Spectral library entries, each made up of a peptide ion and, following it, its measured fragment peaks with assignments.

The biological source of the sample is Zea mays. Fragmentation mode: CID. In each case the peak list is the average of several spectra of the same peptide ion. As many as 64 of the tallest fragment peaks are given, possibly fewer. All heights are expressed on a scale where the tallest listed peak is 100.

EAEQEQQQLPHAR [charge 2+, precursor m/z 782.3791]
480.260;100 y(4),
569.212;8 b(5)-18,
587.219;14 b(5),
593.344;20 y(5),
617.809;13 y(10)^2,
682.327;15 y(11)^2,
715.280;10 b(6),
721.401;18 y(6),
764.852;10,
773.360;31 prec-18^2,
773.859;47 prec-17^2,
825.330;5 b(7)-18,
843.336;13 b(7),
849.458;21 y(7),
954.383;7,
971.393;12 b(8),
977.511;18 y(8),
1067.458;7 b(9)-17,
1084.479;23 b(9)
P(correct): 0.99

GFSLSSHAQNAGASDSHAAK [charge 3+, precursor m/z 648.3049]
274.116;12 b(3)-18,
292.122;9 b(3),
342.177;5,
359.198;5,
400.177;8,
473.228;3,
499.191;5,
513.271;10 y(5),
541.745;4 b(11)-18^2,
554.251;16,
571.252;7,
572.260;17,
580.264;9 y(18)^3,
596.310;12,
614.281;5 y(13)^2,
628.316;17,
636.946;6,
637.289;6,
639.784;5,
642.629;6,
698.308;4,
711.329;11,
715.326;34 y(7),
717.811;7 y(15)-17^2,
721.295;8,
725.382;100,
725.807;5,
726.325;20 y(15)^2,
761.330;22 y(16)-17^2,
769.839;60 y(16)^2,
786.359;18 y(8),
788.834;7,
796.419;58,
797.352;5,
825.370;20 y(9)-18,
826.381;31 y(17)^2,
843.384;81 y(9),
854.429;9,
860.893;7 y(18)-18^2,
861.396;13 y(18)-18^2+i,
861.887;11 y(18)-18^2+2i,
869.899;84 y(18)^2,
914.424;23 y(10),
915.414;22 b(9),
916.430;6 b(9)+i,
925.464;11,
982.480;42,
1028.462;19 y(11),
1030.458;9,
1053.518;13,
1139.512;8 b(12)-18
P(correct): 0.99

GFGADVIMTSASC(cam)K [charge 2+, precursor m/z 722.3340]
262.113;14 b(3),
343.155;8 int. GADV,
394.169;12 y(3),
402.171;9,
420.179;7 a(5),
430.166;17 b(5)-18,
448.174;18 b(5),
465.205;12 y(4),
502.228;6,
519.247;17 a(6),
529.230;9 b(6)-18,
547.243;33 b(6),
552.234;21 y(5),
632.331;13 a(7),
642.311;8 b(7)-18,
653.283;43 y(6),
660.325;18 b(7),
713.323;17 prec-18^2,
784.320;100 y(7),
897.403;99 y(8),
996.470;25 y(9),
1111.497;29 y(10),
1182.537;8 y(11),
1239.553;14 y(12)
P(correct): 0.99